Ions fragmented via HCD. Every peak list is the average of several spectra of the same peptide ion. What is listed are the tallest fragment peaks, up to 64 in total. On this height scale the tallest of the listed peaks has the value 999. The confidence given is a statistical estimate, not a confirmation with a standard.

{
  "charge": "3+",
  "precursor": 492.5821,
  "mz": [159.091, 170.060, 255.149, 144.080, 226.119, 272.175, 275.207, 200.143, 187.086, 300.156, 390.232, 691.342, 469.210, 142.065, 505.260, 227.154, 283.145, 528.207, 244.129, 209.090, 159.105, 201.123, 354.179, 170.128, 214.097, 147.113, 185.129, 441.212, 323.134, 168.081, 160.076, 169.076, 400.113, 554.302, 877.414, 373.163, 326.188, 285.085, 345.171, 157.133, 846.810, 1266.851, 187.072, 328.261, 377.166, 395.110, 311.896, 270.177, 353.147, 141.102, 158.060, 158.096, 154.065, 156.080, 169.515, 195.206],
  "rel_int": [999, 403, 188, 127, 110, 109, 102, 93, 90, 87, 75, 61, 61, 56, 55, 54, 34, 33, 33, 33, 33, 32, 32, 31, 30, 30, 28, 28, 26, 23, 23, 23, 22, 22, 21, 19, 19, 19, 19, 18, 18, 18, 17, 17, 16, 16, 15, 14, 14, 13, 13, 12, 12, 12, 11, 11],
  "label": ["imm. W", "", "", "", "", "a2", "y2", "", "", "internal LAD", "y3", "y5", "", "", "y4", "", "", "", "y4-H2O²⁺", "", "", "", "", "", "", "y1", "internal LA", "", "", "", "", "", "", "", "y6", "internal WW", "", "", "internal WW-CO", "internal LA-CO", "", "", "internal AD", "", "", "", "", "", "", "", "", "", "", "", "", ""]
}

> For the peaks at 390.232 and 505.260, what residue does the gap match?
Between the peaks lies a gap of 115.028, matching aspartate (D), for which the residue mass is 115.027.

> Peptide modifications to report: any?
The answer is no.

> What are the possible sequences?
WLADIWWDDKK
Probability correct: 99%
Other possibilities: -

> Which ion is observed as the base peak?
The peak at m/z 159.091 is imm. W: the immonium ion of tryptophan.

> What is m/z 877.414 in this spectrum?
You are looking at y6 at m/z 877.414, which corresponds to the last 6 residues (WWDDKK), charge 1+.